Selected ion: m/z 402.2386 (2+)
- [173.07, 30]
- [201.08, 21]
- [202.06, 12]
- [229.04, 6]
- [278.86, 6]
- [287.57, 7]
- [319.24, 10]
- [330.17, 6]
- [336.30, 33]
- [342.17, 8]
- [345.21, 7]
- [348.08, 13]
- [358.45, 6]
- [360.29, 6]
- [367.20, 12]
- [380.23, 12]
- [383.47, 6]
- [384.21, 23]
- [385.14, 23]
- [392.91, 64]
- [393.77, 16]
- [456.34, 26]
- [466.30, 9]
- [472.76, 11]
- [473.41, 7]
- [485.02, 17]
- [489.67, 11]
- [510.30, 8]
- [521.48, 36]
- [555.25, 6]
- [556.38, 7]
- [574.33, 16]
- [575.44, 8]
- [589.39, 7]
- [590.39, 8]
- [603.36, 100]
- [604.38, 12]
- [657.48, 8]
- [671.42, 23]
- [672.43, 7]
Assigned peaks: y4 at 456.34 | y5 at 603.36 | b2 at 201.08 | b3 at 348.08 | b6 at 657.48 | y3-NH3 at 342.17 | b3-H2O at 330.17 | a2 at 173.07 | parent-H2O++ at 392.91 | y5 isotope at 604.38
Assignment: SIM(ox)PLVK (95%)
Formula: C36H66N8O10S
Monoisotopic mass: 802.4623 Da
Bond coverage: 3 of 6
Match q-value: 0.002
Order not shown by the fragments: S1-I2, P4-V6

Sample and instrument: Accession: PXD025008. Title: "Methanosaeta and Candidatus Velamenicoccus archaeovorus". Experimental condition: run type: fraction series; organism: Methanosaeta and Candidatus Velamenicoccus archaeovorus (enrichment culture); material: cells; medium: methanogenic medium with limonene as carbon source; fraction: gel slice 02. Proteins were subjected to digestion with trypsin. Fragment spectra were generated by CID and measured on LTQ Orbitrap Velos. Fragment m/z values are accurate only to about 0.5.